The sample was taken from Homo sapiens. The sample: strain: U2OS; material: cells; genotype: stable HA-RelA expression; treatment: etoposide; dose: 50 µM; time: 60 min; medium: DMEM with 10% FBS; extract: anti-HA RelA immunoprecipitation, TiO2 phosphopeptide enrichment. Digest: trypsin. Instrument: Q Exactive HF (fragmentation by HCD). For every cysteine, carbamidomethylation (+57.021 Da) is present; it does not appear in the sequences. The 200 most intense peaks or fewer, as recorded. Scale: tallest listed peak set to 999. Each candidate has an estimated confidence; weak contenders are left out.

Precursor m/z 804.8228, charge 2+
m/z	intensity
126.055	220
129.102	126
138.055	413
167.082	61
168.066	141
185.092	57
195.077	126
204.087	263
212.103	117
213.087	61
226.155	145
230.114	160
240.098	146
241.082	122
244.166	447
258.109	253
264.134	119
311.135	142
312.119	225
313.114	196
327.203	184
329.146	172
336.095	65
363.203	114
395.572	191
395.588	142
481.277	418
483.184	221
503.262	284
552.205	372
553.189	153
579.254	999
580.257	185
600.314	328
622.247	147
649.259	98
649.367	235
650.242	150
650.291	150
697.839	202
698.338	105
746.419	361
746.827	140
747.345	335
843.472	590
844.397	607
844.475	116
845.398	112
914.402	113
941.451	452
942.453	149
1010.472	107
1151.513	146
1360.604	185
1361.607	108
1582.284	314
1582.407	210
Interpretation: QEAGDS[Phospho]PPPAPGT[Phospho]PK
Certainty: 0.99
Modified residues: phosphorylation on S6 and phosphorylation on T13
Calculated monoisotopic mass: 1607.6270 Da
Error: +2.5 ppm
Intensity explained: 59%
Backbone bonds with an ion: 8 of 14
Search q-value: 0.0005
From protein: Transcription initiation factor TFIID subunit 6 (TAF6, P49848)
Residues: 648-662
Taxon: Homo sapiens
Measured neutral mass: 1607.631 Da
Stretches of unproven order: Q1-E2, G4-S6, P11-T13, P14-K15
Peaks accounted for: {"129.102": "y1-H2O+", "226.155": "y2-H2O+", "230.114": "a2+", "240.098": "b2-H2O+", "241.082": "b2-NH3+", "244.166": "y2+", "258.109": "b2+", "311.135": "b3-H2O+", "312.119": "b3-NH3+", "327.203": "y3-H3PO4+", "329.146": "b3+", "336.095": "int. PGT[Phospho]", "363.203": "int. PPPA", "481.277": "y5-H3PO4+", "483.184": "b5-H2O+", "579.254": "y5+", "580.257": "y5+ iso1", "649.367": "y7-H3PO4+", "650.291": "y6+", "746.419": "y8-H3PO4+", "747.345": "y7+", "843.472": "y9-H3PO4+", "844.397": "y8+", "844.475": "y9-H3PO4+ iso1", "845.398": "y8+ iso1", "941.451": "y9+", "942.453": "y9+ iso1", "1010.472": "y10-H3PO4+"}